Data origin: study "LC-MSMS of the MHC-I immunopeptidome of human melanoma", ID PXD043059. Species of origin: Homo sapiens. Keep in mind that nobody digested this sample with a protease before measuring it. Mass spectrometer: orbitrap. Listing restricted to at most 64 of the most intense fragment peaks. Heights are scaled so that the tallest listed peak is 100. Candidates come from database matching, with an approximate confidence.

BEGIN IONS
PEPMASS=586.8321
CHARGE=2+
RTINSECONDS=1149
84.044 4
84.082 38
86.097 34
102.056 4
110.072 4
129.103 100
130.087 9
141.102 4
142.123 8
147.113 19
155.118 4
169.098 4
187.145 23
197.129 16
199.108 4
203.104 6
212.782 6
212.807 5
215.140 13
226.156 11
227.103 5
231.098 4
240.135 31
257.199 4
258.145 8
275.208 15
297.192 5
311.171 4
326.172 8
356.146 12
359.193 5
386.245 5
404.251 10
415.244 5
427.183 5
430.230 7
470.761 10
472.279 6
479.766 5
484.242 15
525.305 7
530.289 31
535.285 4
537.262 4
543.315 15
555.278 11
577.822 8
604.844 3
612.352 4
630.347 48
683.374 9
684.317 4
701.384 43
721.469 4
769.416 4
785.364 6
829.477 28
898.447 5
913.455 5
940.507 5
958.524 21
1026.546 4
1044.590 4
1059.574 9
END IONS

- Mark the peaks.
  y1 +K 147.113, y2 +K 275.208, y3 +E 404.251, y5 +PE 630.347, y6 +A 701.384, y7 +K 829.477, y7 2+ 415.244, y8 +E 958.524, y8 2+ 479.766, y9 +T 1059.574, y9 2+ 530.289, b2 +IT 215.140, b4 +EK 472.279, b5 +A 543.315, b7 +PE 769.416, b8 +E 898.447, b9 +K 1026.546, y1-H2O 129.103, y1-NH3 130.087, y2-H2O 257.199, y3-H2O 386.245, y6-H2O 683.374, y8-H2O 940.507, y8-H2O 2+ 470.761, b2-H2O 197.129, b3-H2O 326.172, b5-H2O 525.305, a2 187.145, parent-H2O 2+ 577.822, int. AP-CO 141.102, int. AP 169.098, int. PE-CO 199.108, int. TE-CO 203.104, int. PE 227.103, int. TE 231.098, int. EK-H2O 240.135, int. EK 258.145, int. KAP 297.192, int. PEE 356.146, int. TEK 359.193, int. APEE 427.183, int. TEKA 430.230, int. PEEK 484.242, immonium E-H2O 84.044, immonium K-NH3 84.082, immonium L/I 86.097, immonium E 102.056

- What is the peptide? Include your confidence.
  ITEKAPEEKK
Est. probability: 0.99

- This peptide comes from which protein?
  Perilipin-3 (PLIN3, O60664), residues 425 to 434.

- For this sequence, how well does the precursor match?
  A theoretical m/z of 586.8297 puts the error at +4.1 ppm.

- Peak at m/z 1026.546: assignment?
  The identity of the m/z 1026.546 peak is b9: the first 9 residues (ITEKAPEEK), charge 1+.